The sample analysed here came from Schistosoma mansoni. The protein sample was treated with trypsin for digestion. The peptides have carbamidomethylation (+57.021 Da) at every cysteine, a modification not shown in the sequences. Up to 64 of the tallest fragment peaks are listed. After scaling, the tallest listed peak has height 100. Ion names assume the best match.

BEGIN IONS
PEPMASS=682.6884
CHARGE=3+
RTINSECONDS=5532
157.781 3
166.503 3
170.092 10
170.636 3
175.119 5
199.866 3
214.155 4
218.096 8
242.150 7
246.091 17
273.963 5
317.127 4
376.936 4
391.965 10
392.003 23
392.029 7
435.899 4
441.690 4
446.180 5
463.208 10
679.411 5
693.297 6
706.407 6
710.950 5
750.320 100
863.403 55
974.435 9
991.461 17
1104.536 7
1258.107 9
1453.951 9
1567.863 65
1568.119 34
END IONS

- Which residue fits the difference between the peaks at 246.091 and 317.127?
  Delta = 71.036; match: alanine (A) (residue mass 71.037).

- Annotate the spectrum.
  175.119 y1 | 463.208 y3 | 693.297 y5 | 750.320 y6 | 863.403 y7 | 991.461 y8 | 1104.536 y9 | 246.091 b2 | 317.127 b3 | 446.180 y3-NH3 | 974.435 y8-NH3 | 218.096 a2 | 214.155 internal-LQ-CO | 242.150 internal-LQ

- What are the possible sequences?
  NMAQVLATLLQLGTECQR (0.99)

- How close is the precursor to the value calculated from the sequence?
  The deviation from the calculated m/z of 682.6872 is +1.8 ppm.